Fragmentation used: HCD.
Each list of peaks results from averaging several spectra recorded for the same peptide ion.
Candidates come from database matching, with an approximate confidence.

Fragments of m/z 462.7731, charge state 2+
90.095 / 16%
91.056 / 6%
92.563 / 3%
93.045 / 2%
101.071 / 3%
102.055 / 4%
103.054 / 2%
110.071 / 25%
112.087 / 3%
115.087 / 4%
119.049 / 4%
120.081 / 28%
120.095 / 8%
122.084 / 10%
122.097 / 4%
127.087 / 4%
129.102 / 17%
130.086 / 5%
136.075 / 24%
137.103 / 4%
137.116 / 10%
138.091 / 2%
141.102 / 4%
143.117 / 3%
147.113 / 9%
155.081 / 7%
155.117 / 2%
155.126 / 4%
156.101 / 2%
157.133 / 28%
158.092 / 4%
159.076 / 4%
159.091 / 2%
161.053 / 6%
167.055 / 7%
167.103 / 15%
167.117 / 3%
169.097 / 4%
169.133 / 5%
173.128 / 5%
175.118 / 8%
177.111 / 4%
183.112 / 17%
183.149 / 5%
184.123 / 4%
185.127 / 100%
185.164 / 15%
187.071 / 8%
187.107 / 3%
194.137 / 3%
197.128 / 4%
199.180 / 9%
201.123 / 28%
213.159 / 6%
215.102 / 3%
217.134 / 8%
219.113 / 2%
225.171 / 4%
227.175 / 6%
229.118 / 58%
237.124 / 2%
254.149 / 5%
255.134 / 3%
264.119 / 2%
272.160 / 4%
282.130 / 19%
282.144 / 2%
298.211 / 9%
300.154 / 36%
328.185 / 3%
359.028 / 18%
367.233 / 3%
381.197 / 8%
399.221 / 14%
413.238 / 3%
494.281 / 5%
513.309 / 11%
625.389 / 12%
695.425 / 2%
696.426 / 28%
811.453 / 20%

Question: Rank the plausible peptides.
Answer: {"IDAILVDR[+10.0083]": "99%"}

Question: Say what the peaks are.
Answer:
y1-H2O: 167.117
y1: 185.127
a2: 201.123
b2: 229.118
a3: 272.160
b3-H2O: 282.144
internal-AIL: 298.211
b3: 300.154
internal-LVD: 328.185
y3: 399.221
b4: 413.238
b6: 625.389
y6: 696.426
y7: 811.453

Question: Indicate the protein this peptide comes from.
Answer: L-cystine-binding protein TcyJ (tcyJ, P0AEM9), residues 191 to 198.

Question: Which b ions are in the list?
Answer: b2, b3, b4 and b6.